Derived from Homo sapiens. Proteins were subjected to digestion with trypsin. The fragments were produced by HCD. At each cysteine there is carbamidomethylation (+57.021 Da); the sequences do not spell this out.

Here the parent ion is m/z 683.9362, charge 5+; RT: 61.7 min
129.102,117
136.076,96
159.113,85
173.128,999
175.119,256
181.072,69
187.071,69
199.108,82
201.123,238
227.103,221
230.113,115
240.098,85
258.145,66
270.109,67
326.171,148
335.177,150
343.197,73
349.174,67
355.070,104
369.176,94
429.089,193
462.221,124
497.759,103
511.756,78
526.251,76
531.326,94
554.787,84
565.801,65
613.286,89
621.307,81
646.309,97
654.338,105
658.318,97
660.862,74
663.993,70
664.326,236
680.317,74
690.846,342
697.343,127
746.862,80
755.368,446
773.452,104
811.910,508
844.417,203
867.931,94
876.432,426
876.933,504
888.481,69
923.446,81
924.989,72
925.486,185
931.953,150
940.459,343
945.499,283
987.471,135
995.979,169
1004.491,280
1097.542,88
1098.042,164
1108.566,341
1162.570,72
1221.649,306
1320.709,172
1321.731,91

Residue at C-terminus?
R, arginine.

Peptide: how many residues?
Residues: 29.

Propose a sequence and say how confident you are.
(+43.01)-HKGSPFPEVAESVQQELESYRAQEDEVKR (very high)

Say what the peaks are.
811.910 -> y13(2+), 876.933 -> y14(2+) isotope, 755.368 -> y12(2+), 876.432 -> y14(2+), 940.459 -> y15(2+), 690.846 -> y11(2+), 1004.491 -> y16(2+), 175.119 -> y1, 995.979 -> y16-17(2+), 1098.042 -> y18(2+) isotope, 931.953 -> y15-17(2+), 326.171 -> internal PEV, 697.343 -> b6, 462.221 -> b8(2+), 646.309 -> b12-18(2+), 136.076 -> imm. Y, 531.326 -> y4, 613.286 -> internal PEVAES, 1097.542 -> y18(2+), 746.862 -> y12-17(2+), 511.756 -> b9(2+), 526.251 -> internal PEVAE, 680.317 -> b6-17, 181.072 -> b1, 349.174 -> b6(2+), 565.801 -> y9(2+)

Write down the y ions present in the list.
y1, y4, y9, y11, y12, y13, y14, y15, y16 and y18.

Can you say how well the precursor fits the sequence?
Taking 683.9361 as the calculated m/z, the error equals +0.2 ppm.

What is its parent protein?
Sec1 family domain-containing protein 1 (SCFD1, Q8WVM8), residues 329 to 357.